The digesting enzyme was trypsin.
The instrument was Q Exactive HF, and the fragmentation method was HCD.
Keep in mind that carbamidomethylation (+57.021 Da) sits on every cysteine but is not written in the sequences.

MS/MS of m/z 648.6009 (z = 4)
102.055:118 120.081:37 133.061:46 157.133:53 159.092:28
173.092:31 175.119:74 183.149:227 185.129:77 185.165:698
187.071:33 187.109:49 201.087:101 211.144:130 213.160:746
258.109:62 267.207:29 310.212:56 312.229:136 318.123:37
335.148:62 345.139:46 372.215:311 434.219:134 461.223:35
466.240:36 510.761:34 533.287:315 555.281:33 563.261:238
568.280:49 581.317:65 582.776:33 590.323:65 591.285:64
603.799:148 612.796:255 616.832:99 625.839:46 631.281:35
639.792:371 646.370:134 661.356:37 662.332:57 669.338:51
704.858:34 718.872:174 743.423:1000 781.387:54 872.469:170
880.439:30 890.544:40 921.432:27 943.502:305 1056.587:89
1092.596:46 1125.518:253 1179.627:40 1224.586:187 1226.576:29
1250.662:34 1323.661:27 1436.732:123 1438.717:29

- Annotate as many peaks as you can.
  175.119: y1 +R, 335.148: y2 +C, 434.219: y3 +V, 533.287: y4 +V, 646.370: y5 +I, 743.423: y6 +P, 372.215: y6++, 872.469: y7 +E, 943.502: y8 +A, 1056.587: y9 +L, 213.160: b2 +VI, 312.229: b3 +V, 890.544: b8, 1092.596: b10 +SD, 1179.627: b11 +S, 590.323: b11++, 1250.662: b12 +A, 625.839: b12++, 661.356: b13++ +A, 1436.732: b14 +D, 718.872: b14++, 318.123: y2-NH3, 581.317: b11-H2O++, 616.832: b12-H2O++, 185.165: a2, 157.133: internal-LA-CO, 173.092: internal-AE-CO, 183.149: internal-PI-CO, 185.129: internal-LA, 187.071: internal-AD, 201.087: internal-AE, 211.144: internal-PI, 258.109: internal-AAD, 310.212: internal-IVP, 345.139: internal-DSAA, 466.240: internal-PRPD, 102.055: E immonium

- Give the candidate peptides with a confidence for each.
  VIVPRPDISDSAADVLAEPIVVCR
P(correct): 0.99
Runners-up: none in contention

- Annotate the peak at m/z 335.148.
  The ion observed at m/z 335.148 is y2. It represents the last 2 residues (CR), charge 1+.

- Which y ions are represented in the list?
  y1, y2, y3, y4, y5, y6, y7, y8 and y9.

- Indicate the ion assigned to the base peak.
  The m/z 743.423 peak is y6, meaning the last 6 residues (PIVVCR), charge 1+.